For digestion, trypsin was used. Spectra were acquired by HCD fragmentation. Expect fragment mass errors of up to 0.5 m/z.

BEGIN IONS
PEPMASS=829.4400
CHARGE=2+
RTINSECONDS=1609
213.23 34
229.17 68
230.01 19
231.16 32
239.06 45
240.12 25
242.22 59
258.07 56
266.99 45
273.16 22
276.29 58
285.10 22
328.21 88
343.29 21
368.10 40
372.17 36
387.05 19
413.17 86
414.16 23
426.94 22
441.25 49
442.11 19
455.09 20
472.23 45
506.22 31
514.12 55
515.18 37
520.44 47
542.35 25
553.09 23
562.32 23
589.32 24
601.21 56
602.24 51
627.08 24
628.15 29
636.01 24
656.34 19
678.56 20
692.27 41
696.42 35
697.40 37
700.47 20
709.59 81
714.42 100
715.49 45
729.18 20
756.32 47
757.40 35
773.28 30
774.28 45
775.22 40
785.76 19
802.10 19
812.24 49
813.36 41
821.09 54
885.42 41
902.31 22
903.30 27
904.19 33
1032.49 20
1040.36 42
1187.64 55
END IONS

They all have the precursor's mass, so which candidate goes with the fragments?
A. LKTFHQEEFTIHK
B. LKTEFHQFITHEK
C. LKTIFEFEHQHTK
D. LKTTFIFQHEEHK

Final answer: B, LKTEFHQFITHEK. Number of matched b and y ions: 7 for A, 13 for B, 5 for C and 6 for D.

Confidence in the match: confident, 99%
Annotation: b2 242.22, y2 276.29, b3 343.29, y3 413.17, y3 isotope 414.16, b4-NH3 455.09, b4 472.23, y4 514.12, y8^2+ 520.44, b5-H2O 601.21, y5 627.08, b6 756.32, y6 774.28, y7 902.31